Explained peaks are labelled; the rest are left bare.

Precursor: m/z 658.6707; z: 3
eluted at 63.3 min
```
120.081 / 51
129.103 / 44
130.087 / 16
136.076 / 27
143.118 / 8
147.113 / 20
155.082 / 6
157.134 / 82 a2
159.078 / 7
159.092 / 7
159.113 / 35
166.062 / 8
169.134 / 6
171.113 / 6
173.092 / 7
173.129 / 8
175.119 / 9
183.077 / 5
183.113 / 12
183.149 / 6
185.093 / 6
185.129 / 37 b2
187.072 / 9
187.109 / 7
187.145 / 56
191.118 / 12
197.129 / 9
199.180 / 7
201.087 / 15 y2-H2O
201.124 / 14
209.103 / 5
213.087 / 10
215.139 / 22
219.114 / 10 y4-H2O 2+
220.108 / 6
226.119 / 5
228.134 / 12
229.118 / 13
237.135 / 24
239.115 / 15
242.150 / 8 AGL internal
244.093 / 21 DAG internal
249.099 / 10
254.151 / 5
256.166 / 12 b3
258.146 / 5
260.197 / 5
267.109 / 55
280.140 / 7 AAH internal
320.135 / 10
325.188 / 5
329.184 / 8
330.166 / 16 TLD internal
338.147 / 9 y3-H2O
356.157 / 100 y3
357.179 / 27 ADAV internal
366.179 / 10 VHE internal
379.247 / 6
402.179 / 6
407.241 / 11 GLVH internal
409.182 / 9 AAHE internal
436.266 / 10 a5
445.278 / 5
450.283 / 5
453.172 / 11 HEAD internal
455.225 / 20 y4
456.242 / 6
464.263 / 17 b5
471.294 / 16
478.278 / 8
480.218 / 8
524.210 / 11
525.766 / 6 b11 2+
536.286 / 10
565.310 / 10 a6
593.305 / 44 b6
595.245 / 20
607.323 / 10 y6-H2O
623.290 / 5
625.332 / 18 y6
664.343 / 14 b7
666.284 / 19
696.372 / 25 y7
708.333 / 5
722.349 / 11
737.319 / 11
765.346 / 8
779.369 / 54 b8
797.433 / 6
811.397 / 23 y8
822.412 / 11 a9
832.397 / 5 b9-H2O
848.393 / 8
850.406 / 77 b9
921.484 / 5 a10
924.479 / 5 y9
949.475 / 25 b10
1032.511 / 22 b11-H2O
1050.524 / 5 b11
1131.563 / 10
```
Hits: {"AIAAHEADAVTLDAGLVHEA": "99%"}
Molecular formula: C85H136N24O30; Measured neutral mass: 1972.990 Da

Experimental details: Proteins were cut into peptides with trypsin. Setup: Q Exactive, HCD.